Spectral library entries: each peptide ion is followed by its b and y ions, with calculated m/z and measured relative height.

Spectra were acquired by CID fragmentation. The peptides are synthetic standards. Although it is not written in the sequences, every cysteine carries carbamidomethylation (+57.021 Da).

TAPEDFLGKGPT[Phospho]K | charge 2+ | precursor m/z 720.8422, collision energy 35
270.145 20 b(3)
399.187 20 b(4)
425.180 40 y(3)
464.239 10 y(8)^2+
480.245 30 b(9)^2+
482.201 80 y(4)
508.756 20 b(10)^2+
514.214 50 b(5)
521.752 30 y(9)^2+
557.282 10 b(11)^2+
586.273 819 y(10)^2+
610.296 30 y(5)
634.800 999 y(11)^2+
647.789 20 b(12)^2+
661.283 20 b(6)
667.317 120 y(6)
670.318 40 y(12)^2+
774.367 20 b(7)
780.402 20 y(7)
831.388 20 b(8)
927.470 50 y(8)
959.483 50 b(9)
1042.497 30 y(9)
1171.539 20 y(10)
1268.592 40 y(11)
1294.572 10 b(12)

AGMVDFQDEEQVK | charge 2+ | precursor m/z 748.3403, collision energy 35
246.181 26 y(2)
260.106 208 b(3)
359.175 182 b(4)
374.240 143 y(3)
474.202 208 b(5)
503.282 272 y(4)
511.743 104 y(8)^2+
618.791 195 y(10)^2+
621.270 208 b(6)
632.325 246 y(5)
684.311 428 y(11)^2+
712.822 130 y(12)^2+
864.356 130 b(8)
875.411 545 y(7)
993.398 130 b(9)
1022.479 623 y(8)
1122.441 104 b(10)
1137.506 999 y(9)
1236.574 234 y(10)
1250.499 91 b(11)
1349.568 324 b(12)

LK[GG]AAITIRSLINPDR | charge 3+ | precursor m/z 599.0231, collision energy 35
175.119 10 y(1)
356.229 30 b(2)
356.721 10 b(6)^2+
427.266 30 b(3)
485.775 20 y(8)^2+
498.303 20 b(4)
501.242 20 y(4)
534.830 10 b(9)^2+
542.317 50 y(9)^2+
592.841 20 y(10)^2+
611.388 10 b(5)
614.326 40 y(5)
647.914 20 b(11)^2+
649.383 80 y(11)^2+
684.902 140 y(12)^2+
704.935 10 b(12)^2+
712.435 10 b(6)
720.420 999 y(13)^2+
810.975 20 b(14)^2+
814.442 10 y(7)
825.519 10 b(7)
841.489 60 y(14)^2+

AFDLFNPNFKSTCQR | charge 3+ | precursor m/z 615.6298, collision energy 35
219.113 90 b(2)
303.178 10 y(2)
334.140 210 b(3)
447.224 160 b(4)
463.208 30 y(3)
463.729 10 y(7)^2+
520.751 60 y(8)^2+
564.256 40 y(4)
569.277 20 y(9)^2+
594.292 220 b(5)
597.801 130 b(10)^2+
626.299 739 y(10)^2+
641.317 10 b(11)^2+
651.288 120 y(5)
691.841 20 b(12)^2+
699.833 599 y(11)^2+
756.375 240 y(12)^2+
805.388 50 b(7)
813.888 999 y(13)^2+
887.422 20 y(14)^2+
1040.494 10 y(8)

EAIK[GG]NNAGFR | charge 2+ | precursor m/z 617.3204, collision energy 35
175.119 60 y(1)
201.087 90 b(2)
314.171 60 b(3)
322.187 130 y(2)
339.670 40 y(6)^2+
379.209 659 y(3)
428.220 40 b(7)^2+
450.246 360 y(4)
456.730 10 b(8)^2+
460.738 799 y(7)^2+
517.281 879 y(8)^2+
530.265 40 b(9)^2+
552.799 130 y(9)^2+
556.309 180 b(4)
564.289 420 y(5)
670.352 50 b(5)
678.332 999 y(6)
784.395 60 b(6)
855.432 110 b(7)
912.453 50 b(8)
920.470 350 y(7)
1033.554 40 y(8)
1059.522 160 b(9)
1104.591 10 y(9)

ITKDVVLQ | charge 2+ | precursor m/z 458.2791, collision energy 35
147.076 410 y(1)
215.139 230 b(2)
260.160 619 y(2)
343.234 40 b(3)
359.229 180 y(3)
385.245 50 b(7)^2+
557.329 270 b(5)
573.324 50 y(5)
656.398 699 b(6)
701.419 629 y(6)
769.482 999 b(7)
802.467 220 y(7)

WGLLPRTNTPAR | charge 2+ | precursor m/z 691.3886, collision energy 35
244.108 689 b(2)
330.177 69 y(6)^2+
343.209 138 y(3)
357.192 896 b(3)
444.257 103 y(4)
456.754 344 y(8)^2+
469.764 34 b(8)^2+
470.276 138 b(4)
513.296 172 y(9)^2+
558.299 138 y(5)
567.329 69 b(5)
568.814 69 b(10)^2+
569.838 207 y(10)^2+
598.349 207 y(11)^2+
604.333 69 b(11)^2+
659.347 758 y(6)
723.430 172 b(6)
824.478 69 b(7)
912.501 207 y(8)
938.521 138 b(8)
1025.585 69 y(9)
1039.568 482 b(9)
1136.621 69 b(10)
1207.658 999 b(11)